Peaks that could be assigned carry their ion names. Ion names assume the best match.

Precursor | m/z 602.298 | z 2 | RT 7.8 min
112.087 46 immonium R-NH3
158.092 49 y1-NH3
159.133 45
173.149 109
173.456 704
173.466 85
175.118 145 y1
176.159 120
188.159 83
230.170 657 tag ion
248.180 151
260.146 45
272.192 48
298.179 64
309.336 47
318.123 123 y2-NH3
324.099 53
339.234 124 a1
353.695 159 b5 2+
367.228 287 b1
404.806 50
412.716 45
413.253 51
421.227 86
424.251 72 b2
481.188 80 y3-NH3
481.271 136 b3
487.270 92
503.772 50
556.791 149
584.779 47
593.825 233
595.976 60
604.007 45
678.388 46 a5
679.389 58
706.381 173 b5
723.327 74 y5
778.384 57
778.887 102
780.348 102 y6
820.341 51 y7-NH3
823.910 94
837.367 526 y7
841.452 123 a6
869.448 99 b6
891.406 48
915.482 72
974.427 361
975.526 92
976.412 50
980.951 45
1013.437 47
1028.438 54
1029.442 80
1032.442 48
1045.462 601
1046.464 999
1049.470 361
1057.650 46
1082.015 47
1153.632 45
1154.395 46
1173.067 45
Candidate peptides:
  (+229.16)-HGGPQYC(+57.02)R (prob. 99%)
Modified residues: a TMT 6/10/11-plex tag on the N-terminus and carbamidomethylation on C7
Calculated monoisotopic mass: 1202.5818 Da
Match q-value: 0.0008
Protein match: Prostaglandin E synthase (PTGES, O14684)
Position in protein: 53-60
Neutral mass: 1202.581 Da
Residues the ladder does not order: P4-Q5

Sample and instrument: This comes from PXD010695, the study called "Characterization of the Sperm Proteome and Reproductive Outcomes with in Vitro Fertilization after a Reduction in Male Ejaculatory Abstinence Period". Species sampled: Homo sapiens. Sample details: material: sperm from semen; clinical group: normal. Protease: trypsin. Fragment spectra were generated by HCD and measured on Orbitrap Fusion.